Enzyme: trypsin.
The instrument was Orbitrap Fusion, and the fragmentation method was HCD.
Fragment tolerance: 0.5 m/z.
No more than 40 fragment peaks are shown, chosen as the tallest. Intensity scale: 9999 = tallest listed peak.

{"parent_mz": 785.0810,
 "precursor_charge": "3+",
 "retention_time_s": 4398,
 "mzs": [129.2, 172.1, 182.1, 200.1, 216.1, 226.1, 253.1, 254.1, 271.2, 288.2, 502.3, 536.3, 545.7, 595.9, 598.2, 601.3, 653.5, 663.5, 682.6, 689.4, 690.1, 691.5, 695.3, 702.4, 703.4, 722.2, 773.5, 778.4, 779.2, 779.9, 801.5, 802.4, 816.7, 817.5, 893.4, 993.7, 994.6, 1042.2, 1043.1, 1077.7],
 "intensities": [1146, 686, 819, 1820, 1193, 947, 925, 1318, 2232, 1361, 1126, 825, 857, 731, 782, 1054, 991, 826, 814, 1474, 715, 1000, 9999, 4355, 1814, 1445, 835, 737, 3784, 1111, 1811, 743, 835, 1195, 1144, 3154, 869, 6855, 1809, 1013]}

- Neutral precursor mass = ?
  Take the m/z, subtract 1.00728, multiply what remains by 3, and you get 2352.221 Da.

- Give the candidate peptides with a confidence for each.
  QAAPPQQIVDDFNKVTVAQQR [0.99]

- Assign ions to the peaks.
  172.1: a2; 182.1: b2-H2O; 200.1: b2; 216.1: y3++; 253.1: b3-H2O; 254.1: b3-NH3; 271.2: b3; 502.3: y4; 595.9: y10++; 601.3: y5; 653.5: y11++; 695.3: y18+++; 702.4: y6; 779.2: precursor-H2O+++; 801.5: y7; 802.4: y7 isotope; 993.7: y17++; 1042.2: y18++; 1077.7: y19++

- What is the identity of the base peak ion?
  m/z 695.3: y18+++, the last 18 residues (PPQQIVDDFNKVTVAQQR), charge 3+.

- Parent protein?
  Protease modulator HflK (N4G62_08620, A0ABU5LQ82, Sphingomonas sanguinis), residues 259 to 279.

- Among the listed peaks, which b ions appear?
  b2 and b3.

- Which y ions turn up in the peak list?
  y3, y4, y5, y6, y7, y10, y11, y17, y18 and y19.